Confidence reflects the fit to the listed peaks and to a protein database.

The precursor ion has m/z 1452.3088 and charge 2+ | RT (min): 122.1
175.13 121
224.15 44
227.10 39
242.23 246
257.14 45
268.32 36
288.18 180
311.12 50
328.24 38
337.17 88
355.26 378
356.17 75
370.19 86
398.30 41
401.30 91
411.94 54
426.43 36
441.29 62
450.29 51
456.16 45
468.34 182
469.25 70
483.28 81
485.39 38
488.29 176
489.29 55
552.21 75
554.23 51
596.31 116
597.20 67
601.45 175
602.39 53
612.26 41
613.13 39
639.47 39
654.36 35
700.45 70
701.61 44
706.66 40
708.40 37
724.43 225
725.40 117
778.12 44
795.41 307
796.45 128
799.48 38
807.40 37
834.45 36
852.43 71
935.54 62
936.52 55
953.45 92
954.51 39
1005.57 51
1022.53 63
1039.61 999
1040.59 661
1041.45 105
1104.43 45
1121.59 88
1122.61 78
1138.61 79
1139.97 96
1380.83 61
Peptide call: (+43.01)-AQILQQAGTSVLAQANQVPQNVLSLLR (0.85); alternatively something else (0.15)
Modified residues: carbamylation on the N-terminus; Molecular formula: C125H215N39O40; Calculated mass: 2902.5989 Da; Precursor mass error: +1.4 ppm; Matched intensity: 50%; Neutral mass: 2902.603 Da; Order not shown by the fragments: A1-I3, G8-T9, S10-A15, N16-Q17, P19-N21
Peak assignments:
175.13 121 y1
224.15 44 n/a
227.10 39 n/a
242.23 246 n/a
257.14 45 n/a
268.32 36 n/a
288.18 180 y2
311.12 50 n/a
328.24 38 a3
337.17 88 n/a
355.26 378 n/a
356.17 75 b3
370.19 86 n/a
398.30 41 n/a
401.30 91 y3
411.94 54 n/a
426.43 36 n/a
441.29 62 a4
450.29 51 n/a
456.16 45 n/a
468.34 182 n/a
469.25 70 b4
483.28 81 n/a
485.39 38 n/a
488.29 176 y4
489.29 55 y4 iso1
552.21 75 n/a
554.23 51 n/a
596.31 116 n/a
597.20 67 n/a
601.45 175 y5
602.39 53 y5 iso1
612.26 41 n/a
613.13 39 n/a
639.47 39 n/a
654.36 35 n/a
700.45 70 y6
701.61 44 n/a
706.66 40 n/a
708.40 37 b6-NH3
724.43 225 n/a
725.40 117 b6
778.12 44 n/a
795.41 307 n/a
796.45 128 b7
799.48 38 n/a
807.40 37 n/a
834.45 36 n/a
852.43 71 n/a
935.54 62 n/a
936.52 55 n/a
953.45 92 n/a
954.51 39 b9
1005.57 51 n/a
1022.53 63 y9-NH3
1039.61 999 y9
1040.59 661 y9 iso1
1041.45 105 n/a
1104.43 45 n/a
1121.59 88 y10-NH3
1122.61 78 n/a
1138.61 79 y10
1139.97 96 n/a
1380.83 61 y12

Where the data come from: Digestion protease: trypsin. The data come from Orbitrap Fusion Lumos. Expect fragment mass errors of up to 0.5 m/z.